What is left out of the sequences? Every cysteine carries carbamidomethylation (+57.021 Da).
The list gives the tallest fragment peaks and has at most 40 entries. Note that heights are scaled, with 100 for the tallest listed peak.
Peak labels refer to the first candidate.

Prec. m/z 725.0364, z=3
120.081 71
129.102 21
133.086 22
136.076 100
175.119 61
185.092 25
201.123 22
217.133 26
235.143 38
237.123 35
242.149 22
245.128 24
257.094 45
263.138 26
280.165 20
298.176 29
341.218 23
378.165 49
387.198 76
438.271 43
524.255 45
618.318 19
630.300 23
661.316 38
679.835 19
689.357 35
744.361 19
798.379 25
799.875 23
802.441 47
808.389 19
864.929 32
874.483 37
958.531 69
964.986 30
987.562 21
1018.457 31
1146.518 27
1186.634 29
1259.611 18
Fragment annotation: 175.119 [y1], 387.198 [y3], 524.255 [y4], 661.316 [y5], 798.379 [y6], 1018.457 [y8], 1146.518 [y9], 1259.611 [y10], 630.300 [y10²⁺], 679.835 [y11²⁺], 744.361 [y12²⁺], 808.389 [y13²⁺], 864.929 [y14²⁺], 964.986 [y16²⁺], 245.128 [b2], 799.875 [y13-NH3²⁺], 217.133 [a2], 185.092 [PS internal], 201.123 [SL internal], 242.149 [LQ internal], 280.165 [PSL-H2O internal], 298.176 [PSL internal], 341.218 [VLQ internal], 120.081 [imm F], 136.076 [imm Y]
Top hit: FPSLLQEVLQGYHHHPDR [0.99]
Modifications: none
Calculated monoisotopic mass: 2172.0865 Da
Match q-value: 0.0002
Source protein: Transcription factor 20 (TCF20, Q9UGU0)
Organism: Homo sapiens
Residues whose order the peaks leave open: F1-P2, S3-L4, G11-Y12, P16-D17

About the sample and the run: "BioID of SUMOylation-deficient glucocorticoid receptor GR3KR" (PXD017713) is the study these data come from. Sample origin: Homo sapiens. The sample: strain: Flp-In 293 T-REx; material: cells; genotype: BirA*-GR3KR SUMOylation-deficient glucocorticoid receptor (K277,293,703R), tetracycline-inducible; treatment: dexamethasone; time: 6 h; extract: Strep-Tactin biotin pull-down. The proteins underwent trypsin digestion. Instrument = LTQ Orbitrap Elite; fragmentation = HCD.